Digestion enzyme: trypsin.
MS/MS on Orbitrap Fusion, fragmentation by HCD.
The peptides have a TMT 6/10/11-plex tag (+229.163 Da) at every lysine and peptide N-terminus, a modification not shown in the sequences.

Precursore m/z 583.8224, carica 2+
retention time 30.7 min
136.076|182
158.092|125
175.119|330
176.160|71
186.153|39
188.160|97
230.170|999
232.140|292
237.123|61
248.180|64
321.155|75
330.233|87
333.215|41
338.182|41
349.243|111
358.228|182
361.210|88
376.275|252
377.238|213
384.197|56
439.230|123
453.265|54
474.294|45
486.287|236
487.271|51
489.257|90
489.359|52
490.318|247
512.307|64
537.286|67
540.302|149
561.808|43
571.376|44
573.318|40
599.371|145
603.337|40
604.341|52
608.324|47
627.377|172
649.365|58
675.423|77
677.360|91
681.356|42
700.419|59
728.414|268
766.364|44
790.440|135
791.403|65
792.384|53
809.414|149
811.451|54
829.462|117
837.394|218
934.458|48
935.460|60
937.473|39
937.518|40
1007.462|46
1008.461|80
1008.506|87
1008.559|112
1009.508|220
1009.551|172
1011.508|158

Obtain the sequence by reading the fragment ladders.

The precursor has m/z 583.8224 and charge 2+, which gives a neutral mass of 1165.630 Da.

From the C-terminus, the y series, with water plus one proton (19.018) as its origin:
y1 175.119: +156.101 = R
y2 338.182: +163.063 = Y
y3 439.230: +101.048 = T
y5 681.356: +242.126 = a gap that fits E + L/I (order open)
y6 809.414: +128.058 = Q
Last y ion to MH+: 357.22 = Q with the terminal +229.16

b ladder (N-terminus first), start = proton (1.007):
b1 358.228: +357.221 = Q with the terminal +229.16
b2 486.287: +128.059 = Q
b3 599.371: +113.084 = L/I
b4 728.414: +129.043 = E
b5 829.462: +101.048 = T
From the end of the b ladder to the whole peptide (MH+, less water): 319.16 = a gap that fits R + Y (order open)

Answer: the peptide is QQLETYR, with calculated mass 1165.629 Da. Note that the steps do not separate L from I.

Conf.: 99%
Identified fragments:
intact tag 230.170
y1 175.119
b4 728.414
b2 486.287
imm(Y) 136.076
b1 358.228
y6 809.414
b3 599.371
y1-NH3 158.092
y3 439.230
b5 829.462
a1 330.233
y2-NH3 321.155
y6-H2O 791.403
a4 700.419
b5-H2O 811.451
y6-NH3 792.384
a3 571.376
y5 681.356
y2 338.182